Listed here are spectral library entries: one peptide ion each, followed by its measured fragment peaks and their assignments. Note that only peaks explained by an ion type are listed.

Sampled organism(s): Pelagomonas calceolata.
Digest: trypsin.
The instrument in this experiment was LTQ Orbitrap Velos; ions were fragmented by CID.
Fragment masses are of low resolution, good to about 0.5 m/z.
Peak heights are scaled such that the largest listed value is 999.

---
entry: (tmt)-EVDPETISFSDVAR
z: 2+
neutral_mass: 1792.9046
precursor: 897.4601
MZ: [331.2, 345.1, 359.2, 430.4, 458.3, 573.3, 574.3, 799.5, 800.5, 985.6, 995.5, 1013.6, 1014.7, 1100.4, 1203.7, 1221.7, 1222.7, 1336.7, 1337.7, 1435.7, 1449.7, 1450.7]
relInt: [46, 70, 144, 27, 96, 977, 154, 54, 19, 30, 102, 42, 21, 24, 53, 999, 558, 37, 34, 21, 68, 34]
ion: ["a(1)", "y(3)", "b(1)", "a(2)", "b(2)", "b(3)", "b(3)+i", "b(5)", "b(5)+i", "a(7)", "y(9)", "b(7)", "b(7)+i", "b(8)", "y(11)-H2O", "y(11)", "y(11)+i", "y(12)", "y(12)+i", "y(13)", "b(11)", "b(11)+i"]
Posterior probability: 99%